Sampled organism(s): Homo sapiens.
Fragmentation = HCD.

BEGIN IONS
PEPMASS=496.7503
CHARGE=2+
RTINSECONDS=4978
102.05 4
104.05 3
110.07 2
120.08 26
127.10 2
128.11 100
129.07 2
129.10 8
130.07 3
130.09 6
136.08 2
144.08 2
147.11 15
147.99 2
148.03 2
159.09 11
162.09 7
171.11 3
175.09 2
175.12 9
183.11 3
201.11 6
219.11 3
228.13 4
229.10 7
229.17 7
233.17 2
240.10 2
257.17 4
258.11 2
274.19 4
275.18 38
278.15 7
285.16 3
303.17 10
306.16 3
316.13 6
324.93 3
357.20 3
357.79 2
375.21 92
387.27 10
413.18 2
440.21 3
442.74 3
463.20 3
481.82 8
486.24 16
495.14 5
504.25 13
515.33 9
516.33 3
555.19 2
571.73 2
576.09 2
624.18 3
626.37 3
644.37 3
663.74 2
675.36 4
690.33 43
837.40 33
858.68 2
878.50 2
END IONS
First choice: [Acetyl]-LFWEPMK
Confidence: 0.99
Mods: acetylation on the N-terminus
Theoretical neutral mass: 991.4837 Da
Precursor error: +2.3 ppm
Intensity explained: 77%
Cleavages seen: 6 of 6
Observed mass: 991.486 Da
Order not shown by the fragments: none
Ions assigned: 102.05 [imm E], 104.05 [imm M], 120.08 [imm F], 128.11 [a1], 129.10 [y1-H2O], 130.09 [y1-NH3], 147.11 [y1], 159.09 [imm W], 201.11 [int PM-CO], 229.10 [int PM], 275.18 [a2], 278.15 [y2], 285.16 [b2-H2O], 303.17 [b2], 316.13 [int WE], 357.20 [y3-H2O], 375.21 [y3], 413.18 [int WEP], 463.20 [int FWE], 486.24 [y4-H2O], 504.25 [y4], 690.33 [y5], 837.40 [y6]